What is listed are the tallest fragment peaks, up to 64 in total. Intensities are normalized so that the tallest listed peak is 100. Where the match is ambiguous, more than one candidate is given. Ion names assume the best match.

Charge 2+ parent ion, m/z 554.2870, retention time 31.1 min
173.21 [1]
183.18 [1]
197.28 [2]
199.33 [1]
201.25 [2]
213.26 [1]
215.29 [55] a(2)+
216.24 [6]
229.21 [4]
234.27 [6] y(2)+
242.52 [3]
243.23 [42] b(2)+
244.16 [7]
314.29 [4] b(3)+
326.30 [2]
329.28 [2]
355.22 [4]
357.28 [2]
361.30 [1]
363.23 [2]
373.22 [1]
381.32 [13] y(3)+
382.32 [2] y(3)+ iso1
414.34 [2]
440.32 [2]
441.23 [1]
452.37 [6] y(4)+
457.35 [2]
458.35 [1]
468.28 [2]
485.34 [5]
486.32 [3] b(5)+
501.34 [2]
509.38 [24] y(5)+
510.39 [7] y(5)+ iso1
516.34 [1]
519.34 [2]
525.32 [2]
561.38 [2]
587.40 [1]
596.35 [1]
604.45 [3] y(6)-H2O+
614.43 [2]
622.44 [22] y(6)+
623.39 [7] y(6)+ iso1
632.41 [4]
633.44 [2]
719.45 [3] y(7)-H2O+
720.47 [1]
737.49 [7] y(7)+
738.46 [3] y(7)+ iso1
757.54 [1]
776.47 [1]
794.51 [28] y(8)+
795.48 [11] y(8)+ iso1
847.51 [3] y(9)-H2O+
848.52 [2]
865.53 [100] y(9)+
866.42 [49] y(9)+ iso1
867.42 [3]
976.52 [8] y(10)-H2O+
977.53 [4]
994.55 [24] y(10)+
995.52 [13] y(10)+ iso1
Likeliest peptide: LEAGDIGAFSK
Confidence in the match: 0.99
Formula: C49H78N12O17
Error: -1.2 ppm
Matched intensity: 83%
Cleavages seen: 9 of 10
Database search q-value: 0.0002
Neutral mass: 1106.559 Da

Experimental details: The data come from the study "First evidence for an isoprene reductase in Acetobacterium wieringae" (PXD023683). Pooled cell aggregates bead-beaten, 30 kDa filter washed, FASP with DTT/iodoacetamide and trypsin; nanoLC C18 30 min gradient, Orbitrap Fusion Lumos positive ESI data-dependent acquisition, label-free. Recorded for this sample: organism: enrichment culture (Acetobacterium wieringae and Comamonas sp.); material: cells; medium: H2/bicarbonate minimal medium; treatment: no isoprene; time: 10 days. The protease here was trypsin. Spectra were acquired by HCD fragmentation; the instrument was Orbitrap Fusion Lumos. The fragment scans are low resolution (about ±0.5 m/z).